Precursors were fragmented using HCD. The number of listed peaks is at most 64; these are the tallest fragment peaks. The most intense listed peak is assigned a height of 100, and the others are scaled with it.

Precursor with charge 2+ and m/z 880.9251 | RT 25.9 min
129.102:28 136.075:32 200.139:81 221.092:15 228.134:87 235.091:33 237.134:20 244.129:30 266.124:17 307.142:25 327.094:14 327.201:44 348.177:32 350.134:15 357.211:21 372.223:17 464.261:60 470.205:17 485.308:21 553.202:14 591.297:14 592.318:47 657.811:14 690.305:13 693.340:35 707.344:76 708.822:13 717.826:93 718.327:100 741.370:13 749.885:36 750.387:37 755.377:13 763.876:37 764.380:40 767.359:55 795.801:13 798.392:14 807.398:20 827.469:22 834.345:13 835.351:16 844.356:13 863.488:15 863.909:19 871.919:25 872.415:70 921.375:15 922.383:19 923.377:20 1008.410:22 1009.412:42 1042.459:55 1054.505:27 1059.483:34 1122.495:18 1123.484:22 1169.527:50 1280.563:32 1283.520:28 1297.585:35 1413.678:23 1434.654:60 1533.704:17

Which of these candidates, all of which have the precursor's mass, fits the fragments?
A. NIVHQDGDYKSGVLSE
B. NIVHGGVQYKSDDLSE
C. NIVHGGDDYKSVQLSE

(A)
A count of matched b and y ions gives 20 for A, 15 for B and 15 for C.

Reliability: confident
Peak identities:
- immonium Y, 136.075
- a2+, 200.139
- b2+, 228.134
- y2+, 235.091
- internal VH, 237.134
- internal SGV, 244.129
- internal HQ, 266.124
- b3+, 327.201
- y3+, 348.177
- internal SGVL, 357.211
- internal KSGV, 372.223
- b4+, 464.261
- y6+, 591.297
- b5+, 592.318
- b12++, 657.811
- b6+, 707.344
- y13-H2O++, 708.822
- y13++, 717.826
- y13++ M+1, 718.327
- b14-NH3++, 755.377
- b14++, 763.876
- b14++ M+1, 764.380
- y14++, 767.359
- b15-H2O++, 798.392
- b15++, 807.398
- prec-H2O++, 871.919
- prec-NH3++, 872.415
- b9+, 1042.459
- y10+, 1054.505
- y11+, 1169.527
- y12-NH3+, 1280.563
- y12+, 1297.585
- b13+, 1413.678
- y13+, 1434.654
- y14+, 1533.704